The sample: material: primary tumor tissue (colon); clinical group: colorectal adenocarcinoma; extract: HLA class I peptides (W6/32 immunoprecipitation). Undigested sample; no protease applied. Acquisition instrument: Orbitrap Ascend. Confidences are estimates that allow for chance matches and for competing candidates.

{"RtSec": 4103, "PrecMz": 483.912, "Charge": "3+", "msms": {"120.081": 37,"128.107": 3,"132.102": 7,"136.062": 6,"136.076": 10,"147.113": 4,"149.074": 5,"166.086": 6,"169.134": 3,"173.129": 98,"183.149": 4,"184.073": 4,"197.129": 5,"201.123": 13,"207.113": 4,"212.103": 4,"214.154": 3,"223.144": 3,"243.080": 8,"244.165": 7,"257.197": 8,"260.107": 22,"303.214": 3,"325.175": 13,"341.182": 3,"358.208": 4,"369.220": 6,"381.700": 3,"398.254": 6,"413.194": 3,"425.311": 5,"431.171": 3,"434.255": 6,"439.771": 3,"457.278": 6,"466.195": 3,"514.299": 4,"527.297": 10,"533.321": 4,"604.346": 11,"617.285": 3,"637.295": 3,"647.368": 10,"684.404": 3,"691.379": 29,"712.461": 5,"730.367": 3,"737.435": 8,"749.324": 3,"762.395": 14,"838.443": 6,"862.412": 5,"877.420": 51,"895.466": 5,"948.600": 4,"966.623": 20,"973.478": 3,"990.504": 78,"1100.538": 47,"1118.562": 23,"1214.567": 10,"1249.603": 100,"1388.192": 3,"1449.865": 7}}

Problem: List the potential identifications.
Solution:
* SLMQIDDNVMRK 0.99

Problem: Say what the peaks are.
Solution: {"y1": 147.11, "y2": 303.21, "y3": 434.26, "y4": 533.32, "y5": 647.37, "y6": 762.40, "y6^2+": 381.70, "y7": 877.42, "y8": 990.50, "y9": 1118.56, "y10": 1249.60, "b2": 201.12, "y8-17": 973.48, "a2": 173.13, "int. MQ": 260.11}

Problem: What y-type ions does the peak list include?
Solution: y1, y2, y3, y4, y5, y6, y7, y8, y9 and y10.

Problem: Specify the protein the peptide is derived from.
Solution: Monoacylglycerol lipase ABHD2 (ABHD2, P08910), residues 299 to 310.

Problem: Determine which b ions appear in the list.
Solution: b2.

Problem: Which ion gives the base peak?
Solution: The ion at m/z 1249.603 is y10, corresponding to the last 10 residues (MQIDDNVMRK), charge 1+.